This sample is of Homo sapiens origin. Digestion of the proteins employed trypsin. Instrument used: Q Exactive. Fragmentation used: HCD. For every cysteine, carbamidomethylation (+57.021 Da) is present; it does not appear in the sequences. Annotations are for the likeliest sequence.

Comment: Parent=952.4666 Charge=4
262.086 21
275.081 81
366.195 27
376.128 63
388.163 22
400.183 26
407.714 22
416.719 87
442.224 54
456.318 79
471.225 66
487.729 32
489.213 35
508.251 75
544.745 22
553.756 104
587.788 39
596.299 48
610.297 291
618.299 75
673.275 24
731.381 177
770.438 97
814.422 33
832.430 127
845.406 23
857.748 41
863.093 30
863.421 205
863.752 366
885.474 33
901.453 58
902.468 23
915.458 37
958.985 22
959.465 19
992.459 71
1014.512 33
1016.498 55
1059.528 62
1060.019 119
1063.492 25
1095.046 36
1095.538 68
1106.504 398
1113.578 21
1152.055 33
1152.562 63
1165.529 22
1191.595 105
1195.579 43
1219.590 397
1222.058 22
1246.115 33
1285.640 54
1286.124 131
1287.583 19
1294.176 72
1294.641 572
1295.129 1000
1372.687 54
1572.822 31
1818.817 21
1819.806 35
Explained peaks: {"456.318": "y4", "770.438": "y7", "885.474": "y8", "1014.512": "y9", "1113.578": "y10", "1572.822": "y14", "958.985": "y17++", "1059.528": "y19++", "1095.046": "y20++", "1152.055": "y21++", "1195.579": "y22++", "1246.115": "y23++", "1294.641": "y24++", "863.421": "y24+++", "471.225": "b4", "618.299": "b5", "731.381": "b6", "366.195": "b6++", "832.430": "b7", "416.719": "b7++", "992.459": "b8", "1106.504": "b9", "553.756": "b9++", "1219.590": "b10", "610.297": "b10++", "845.406": "b15++", "1286.124": "y24-NH3++", "814.422": "b7-H2O", "407.714": "b7-H2O++", "487.729": "b8-H2O++", "544.745": "b9-H2O++", "1191.595": "a10", "262.086": "internal-TC", "275.081": "internal-CN", "376.128": "internal-TCN", "388.163": "internal-CNI", "400.183": "internal-PTSN", "489.213": "internal-LTCN", "863.752": "y24+++ isotope", "1095.538": "y20++ isotope", "1152.562": "y21++ isotope"}
Best candidate: RNAEFLTCNIPTSNASNNMVTTEKVEN(+0.98)GQEPVIK
Probability: 0.98
Modifications: deamidation on N27
Molecular formula: C159H260N46O58S2
Calculated mass: 3805.8251 Da
Precursor mass error: +3.2 ppm
Cleavages seen: 19 of 33
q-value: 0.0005
Source protein: Double-stranded RNA-specific adenosine deaminase (ADAR, P55265)
Residues: 385-418
Protein's organism: Homo sapiens
Measured neutral mass: 3805.837 Da
Residues whose order the peaks leave open: R1-E4, S16-N17, N18-V20, T21-K24, G28-E30, P31-K34